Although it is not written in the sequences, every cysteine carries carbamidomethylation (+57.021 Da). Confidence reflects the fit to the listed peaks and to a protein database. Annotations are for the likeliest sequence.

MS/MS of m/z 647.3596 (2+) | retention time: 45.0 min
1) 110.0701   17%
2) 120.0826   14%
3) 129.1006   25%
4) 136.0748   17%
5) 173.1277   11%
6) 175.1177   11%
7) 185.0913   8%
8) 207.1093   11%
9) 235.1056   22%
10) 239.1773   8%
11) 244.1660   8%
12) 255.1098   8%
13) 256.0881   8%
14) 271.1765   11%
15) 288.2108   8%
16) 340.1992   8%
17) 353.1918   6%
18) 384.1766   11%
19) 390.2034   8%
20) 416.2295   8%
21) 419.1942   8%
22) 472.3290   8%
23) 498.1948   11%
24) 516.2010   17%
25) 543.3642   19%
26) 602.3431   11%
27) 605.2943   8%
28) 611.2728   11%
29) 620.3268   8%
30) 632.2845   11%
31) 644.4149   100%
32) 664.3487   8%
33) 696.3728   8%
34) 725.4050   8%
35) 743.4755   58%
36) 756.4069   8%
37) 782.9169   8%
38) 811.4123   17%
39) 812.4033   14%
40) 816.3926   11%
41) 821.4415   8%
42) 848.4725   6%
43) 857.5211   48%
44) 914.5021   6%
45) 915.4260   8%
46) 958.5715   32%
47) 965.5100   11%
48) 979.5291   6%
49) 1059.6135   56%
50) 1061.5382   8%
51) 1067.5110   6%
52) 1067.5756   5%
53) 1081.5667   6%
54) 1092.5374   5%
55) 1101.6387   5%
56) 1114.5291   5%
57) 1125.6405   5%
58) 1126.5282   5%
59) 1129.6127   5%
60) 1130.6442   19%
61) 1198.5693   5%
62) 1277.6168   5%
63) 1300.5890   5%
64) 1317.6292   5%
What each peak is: y1 = 175.1177, y4 = 472.3290, y5 = 543.3642, y6 = 644.4149, y7 = 743.4755, y8 = 857.5211, y9 = 958.5715, y10 = 1059.6135, y11 = 1130.6442, b2 = 235.1056, y2-NH3 = 271.1765, b4-H2O = 419.1942, a2 = 207.1093, immonium Y = 136.0748
Sequence: YATTNVTAAILR, 99%
Elemental formula: C57H96N16O18; Theoretical neutral mass: 1292.7089 Da; Cleavages seen: 9 of 11; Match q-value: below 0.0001; Protein: Aspartyl aminopeptidase (LOC109109679, A0A8C2DXW5); Residues whose order the peaks leave open: A9-L11

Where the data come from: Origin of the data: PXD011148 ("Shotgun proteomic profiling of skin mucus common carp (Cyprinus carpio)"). Sample: Cyprinus carpio. Recorded for this sample: material: skin mucus; treatment: Ichthyophthirius multifiliis exposure by cohabitation; time: 9 days post-exposure; group: exposed 9 days. The proteins were cleaved with trypsin. Acquisition instrument: TripleTOF 5600.